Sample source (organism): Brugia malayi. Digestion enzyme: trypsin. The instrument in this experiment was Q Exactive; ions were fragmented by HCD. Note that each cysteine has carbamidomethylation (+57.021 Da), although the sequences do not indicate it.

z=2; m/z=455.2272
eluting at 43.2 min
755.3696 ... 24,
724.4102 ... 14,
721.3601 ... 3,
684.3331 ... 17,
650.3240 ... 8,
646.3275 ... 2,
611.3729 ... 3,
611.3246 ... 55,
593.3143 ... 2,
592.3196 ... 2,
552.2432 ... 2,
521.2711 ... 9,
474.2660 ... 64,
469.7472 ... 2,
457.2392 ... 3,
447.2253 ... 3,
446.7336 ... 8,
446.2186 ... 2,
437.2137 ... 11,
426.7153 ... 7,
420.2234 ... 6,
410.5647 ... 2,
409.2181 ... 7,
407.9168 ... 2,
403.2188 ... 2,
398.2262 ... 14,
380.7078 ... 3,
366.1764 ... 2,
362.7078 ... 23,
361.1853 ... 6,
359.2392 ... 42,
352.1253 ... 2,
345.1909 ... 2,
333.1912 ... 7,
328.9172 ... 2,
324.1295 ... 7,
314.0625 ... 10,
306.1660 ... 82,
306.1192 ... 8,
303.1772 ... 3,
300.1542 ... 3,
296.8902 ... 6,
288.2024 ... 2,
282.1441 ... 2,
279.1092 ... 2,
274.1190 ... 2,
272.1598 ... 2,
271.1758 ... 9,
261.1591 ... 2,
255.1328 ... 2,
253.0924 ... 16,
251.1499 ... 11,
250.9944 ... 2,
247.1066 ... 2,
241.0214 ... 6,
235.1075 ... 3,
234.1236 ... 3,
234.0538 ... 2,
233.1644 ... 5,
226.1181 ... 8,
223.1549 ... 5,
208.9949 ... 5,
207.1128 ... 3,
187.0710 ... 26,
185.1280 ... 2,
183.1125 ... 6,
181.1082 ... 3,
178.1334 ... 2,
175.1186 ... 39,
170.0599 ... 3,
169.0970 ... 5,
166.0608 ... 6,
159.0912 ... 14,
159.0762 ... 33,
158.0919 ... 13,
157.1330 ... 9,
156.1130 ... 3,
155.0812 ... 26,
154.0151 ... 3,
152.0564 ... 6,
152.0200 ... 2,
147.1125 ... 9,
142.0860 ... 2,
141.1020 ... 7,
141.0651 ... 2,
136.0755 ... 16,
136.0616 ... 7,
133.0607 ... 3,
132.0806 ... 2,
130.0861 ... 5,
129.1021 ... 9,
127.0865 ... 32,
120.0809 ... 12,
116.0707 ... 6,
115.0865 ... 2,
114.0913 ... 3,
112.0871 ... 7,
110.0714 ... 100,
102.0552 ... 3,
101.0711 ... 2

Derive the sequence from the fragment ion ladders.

The precursor is at m/z 455.2272, its charge is 2+, and its neutral mass is 908.440 Da.

Here is the y series, read from the C-terminus and starting from water plus a proton (19.018):
y1 147.1125: +128.0947 = K
y2 333.1912: +186.0787 = W
y3 420.2234: +87.0322 = S
y4 521.2711: +101.0477 = T
y5 684.3331: +163.0620 = Y
y6 755.3696: +71.0365 = A
Difference between MH+ and the last y ion: 154.08 = a gap (could be G + P, in either order)

b ladder from the N-terminus, baseline proton = 1.007:
b2 155.0812: +154.0739 = a gap (could be G + P, in either order)
b3 226.1181: +71.0369 = A

Together the steps give [154.0739 Da]AYTSWK, with each open stretch written as its mass.

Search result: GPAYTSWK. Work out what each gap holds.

The gap of 154.0739 is GP, calculated 154.074.
Peptide mass: 908.439 Da (calculated).

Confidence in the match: 99%
Fragment matches: {"127.0865": "a2", "129.1021": "y1-18", "130.0861": "y1-17", "136.0755": "imm Y", "147.1125": "y1", "155.0812": "b2", "159.0912": "imm W", "226.1181": "b3", "333.1912": "y2", "420.2234": "y3", "426.7153": "y7^2", "446.2186": "precursor-18^2", "521.2711": "y4", "684.3331": "y5", "755.3696": "y6"}
Further peaks fit a co-eluting peptide: DALHDALR [z=2] - y1 175.1186, b2 187.0710, y2 288.2024, b3 300.1542, y3 359.2392, b4 437.2137, y4 474.2660, b5 552.2432, y5 611.3246, y6 724.4102